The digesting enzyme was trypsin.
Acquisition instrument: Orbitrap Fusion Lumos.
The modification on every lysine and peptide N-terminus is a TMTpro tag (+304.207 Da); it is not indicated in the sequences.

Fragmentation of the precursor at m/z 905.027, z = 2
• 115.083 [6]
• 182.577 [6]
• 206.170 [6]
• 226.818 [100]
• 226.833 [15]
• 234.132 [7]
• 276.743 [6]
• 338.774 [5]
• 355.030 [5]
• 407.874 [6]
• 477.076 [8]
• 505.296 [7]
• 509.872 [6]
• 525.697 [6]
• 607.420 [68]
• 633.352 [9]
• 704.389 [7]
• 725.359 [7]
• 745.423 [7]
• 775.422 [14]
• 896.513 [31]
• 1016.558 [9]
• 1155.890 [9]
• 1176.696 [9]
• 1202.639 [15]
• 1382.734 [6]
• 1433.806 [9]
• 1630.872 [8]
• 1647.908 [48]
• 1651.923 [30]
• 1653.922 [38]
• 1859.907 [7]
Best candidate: AEQAALQADKR
ID confidence: confident
Not ruled out: none
Molecular formula: C65[13C]14H135N19[15N]4O24
Bond coverage: 7 of 10
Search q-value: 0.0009
Precursor neutral mass: 1808.039 Da
Residues the ladder does not order: L6-Q7, A8-D9, K10-R11
Assignments: 607.420: y2, 896.513: parent-NH3++, 1202.639: b9, 775.422: b5, 1433.806: y10, 1016.558: b7, 633.352: b3, 1176.696: y8, 704.389: b4, 505.296: b2